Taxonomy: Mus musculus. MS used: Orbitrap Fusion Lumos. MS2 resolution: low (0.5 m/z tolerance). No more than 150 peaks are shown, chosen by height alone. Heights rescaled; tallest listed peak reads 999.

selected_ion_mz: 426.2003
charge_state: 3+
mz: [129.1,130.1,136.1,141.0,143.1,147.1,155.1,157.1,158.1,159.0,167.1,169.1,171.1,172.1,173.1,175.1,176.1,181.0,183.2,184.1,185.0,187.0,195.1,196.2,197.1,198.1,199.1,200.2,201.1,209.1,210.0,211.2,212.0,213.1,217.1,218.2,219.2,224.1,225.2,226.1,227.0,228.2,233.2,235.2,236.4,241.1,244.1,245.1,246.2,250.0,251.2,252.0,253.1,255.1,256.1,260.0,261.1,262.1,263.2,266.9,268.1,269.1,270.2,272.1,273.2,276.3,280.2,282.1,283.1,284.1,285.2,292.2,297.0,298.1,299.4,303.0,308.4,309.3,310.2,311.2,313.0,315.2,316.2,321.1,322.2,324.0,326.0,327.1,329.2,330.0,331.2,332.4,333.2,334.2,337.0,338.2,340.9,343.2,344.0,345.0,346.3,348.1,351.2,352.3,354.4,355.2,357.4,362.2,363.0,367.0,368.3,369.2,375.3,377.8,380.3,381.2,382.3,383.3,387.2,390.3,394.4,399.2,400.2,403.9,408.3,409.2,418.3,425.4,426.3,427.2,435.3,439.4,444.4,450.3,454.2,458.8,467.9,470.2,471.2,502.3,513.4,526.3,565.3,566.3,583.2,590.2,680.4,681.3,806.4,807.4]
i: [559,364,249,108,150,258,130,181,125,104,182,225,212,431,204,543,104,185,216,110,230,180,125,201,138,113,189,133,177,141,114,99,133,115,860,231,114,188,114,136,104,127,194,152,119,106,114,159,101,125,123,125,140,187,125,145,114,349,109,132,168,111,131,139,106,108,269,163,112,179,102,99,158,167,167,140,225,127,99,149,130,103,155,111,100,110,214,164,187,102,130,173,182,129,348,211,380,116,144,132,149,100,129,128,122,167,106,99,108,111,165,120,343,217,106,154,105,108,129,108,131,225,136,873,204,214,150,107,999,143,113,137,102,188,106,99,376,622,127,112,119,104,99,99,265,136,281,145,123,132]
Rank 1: MLGAGS(ph)PLAHSR [secure]
Modified residues: phosphorylation on S6 | Precursor error: -0.3 ppm | Matched intensity: 21% | Bond coverage: 6 of 11 | Protein match: Palmitoyltransferase ZDHHC14 (Zdhhc14, Q8BQQ1) | Location: 451-462 | Species: Mus musculus | Observed mass: 1275.579 Da | Stretches of unproven order: M1-S6
Peak labels: 175.1 (y1), 262.1 (y2), 399.2 (y3), 470.2 (y4), 583.2 (y5), 680.4 (y6), 340.9 (y6^2), 807.4 (b8), 375.3 (y7-98^2), 467.9 (y10-98^2), 217.1 (a2), 403.9 (y8-98^2 or b8^2), 471.2 (y4 iso1), 681.3 (y6 iso1)